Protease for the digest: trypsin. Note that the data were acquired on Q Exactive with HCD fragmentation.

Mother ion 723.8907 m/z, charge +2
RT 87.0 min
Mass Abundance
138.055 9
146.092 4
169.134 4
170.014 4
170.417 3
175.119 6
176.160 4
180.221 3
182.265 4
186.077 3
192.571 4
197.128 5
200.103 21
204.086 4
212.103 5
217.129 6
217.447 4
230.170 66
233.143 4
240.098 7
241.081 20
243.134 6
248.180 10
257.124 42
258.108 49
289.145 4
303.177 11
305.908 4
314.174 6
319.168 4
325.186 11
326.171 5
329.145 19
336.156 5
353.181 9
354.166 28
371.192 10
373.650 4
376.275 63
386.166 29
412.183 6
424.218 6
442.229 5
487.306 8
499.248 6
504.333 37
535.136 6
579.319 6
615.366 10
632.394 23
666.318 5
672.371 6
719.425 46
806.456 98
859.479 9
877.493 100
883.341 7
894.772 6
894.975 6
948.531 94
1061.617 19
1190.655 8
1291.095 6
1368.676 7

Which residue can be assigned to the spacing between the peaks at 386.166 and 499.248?
Between the peaks lies a gap of 113.082, matching leucine or isoleucine (L/I), for which the residue mass is 113.084.

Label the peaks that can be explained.
y1 +K[TMT6plex] at 376.275, y2 +Q at 504.333, y3 +Q at 632.394, y4 +S at 719.425, y5 +S at 806.456, y6 +A at 877.493, y7 +A at 948.531, y8 +L at 1061.617, y9 +E at 1190.655, b3 +GAQ at 257.124, b4 +E at 386.166, b5 +L at 499.248, y2-17 at 487.306, y3-17 at 615.366, y6-18 at 859.479, b3-17 at 240.098, int. AQ at 200.103, int. EL at 243.134, int. QE at 258.108, int. AQE at 329.145, int. QEL-18 at 353.181, int. QEL at 371.192, int. AQEL at 442.229, intact tag at 230.170

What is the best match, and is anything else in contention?
GAQELAASSQQK[TMT6plex]
Confidence in the match: 0.99

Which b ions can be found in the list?
b3, b4 and b5.

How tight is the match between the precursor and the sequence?
-0.6 ppm, based on a calculated m/z of 723.8911.

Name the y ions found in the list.
y1, y2, y3, y4, y5, y6, y7, y8 and y9.

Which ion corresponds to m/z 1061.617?
m/z 1061.617 is y8: the last 8 residues (LAASSQQK), charge 1+.